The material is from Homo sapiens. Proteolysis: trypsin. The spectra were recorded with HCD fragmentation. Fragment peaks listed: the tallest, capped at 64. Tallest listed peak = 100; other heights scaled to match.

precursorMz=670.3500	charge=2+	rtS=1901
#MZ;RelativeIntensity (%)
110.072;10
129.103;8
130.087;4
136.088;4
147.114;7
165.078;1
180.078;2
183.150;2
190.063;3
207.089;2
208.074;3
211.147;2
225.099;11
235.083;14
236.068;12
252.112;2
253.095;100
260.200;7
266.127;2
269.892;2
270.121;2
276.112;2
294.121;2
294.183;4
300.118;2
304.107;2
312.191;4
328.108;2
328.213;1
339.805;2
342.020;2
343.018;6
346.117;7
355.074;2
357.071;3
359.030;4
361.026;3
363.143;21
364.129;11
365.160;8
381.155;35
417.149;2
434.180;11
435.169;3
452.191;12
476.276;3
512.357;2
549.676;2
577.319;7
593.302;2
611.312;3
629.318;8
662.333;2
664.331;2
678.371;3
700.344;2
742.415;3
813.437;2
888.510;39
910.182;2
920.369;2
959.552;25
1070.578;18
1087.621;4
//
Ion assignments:
110.072 → immonium H
129.103 → y_1-H2O+
130.087 → y_1-NH3+
147.114 → y_1+
183.150 → internal PL-CO
211.147 → internal PL
225.099 → a_2+
235.083 → b_2-H2O+
253.095 → b_2+
260.200 → y_2+
266.127 → internal HQ
294.183 → internal PLT-H2O
312.191 → internal PLT
363.143 → b_3-H2O+
364.129 → b_3-NH3+
381.155 → b_3+
434.180 → b_4-H2O+
435.169 → b_4-NH3+
452.191 → b_4+
476.276 → y_4+
577.319 → y_5+
629.318 → internal PLTTSE
662.333 → b_6+
678.371 → y_6+
888.510 → y_8+
959.552 → y_9+
1070.578 → y_10-NH3+
Best hit: DHQAPLTTSEIK, probability 99%
Formula: C57H94N16O21; Intensity explained: 77%; Protein: Adhesion G protein-coupled receptor E1 (ADGRE1, Q14246); Taxon: Homo sapiens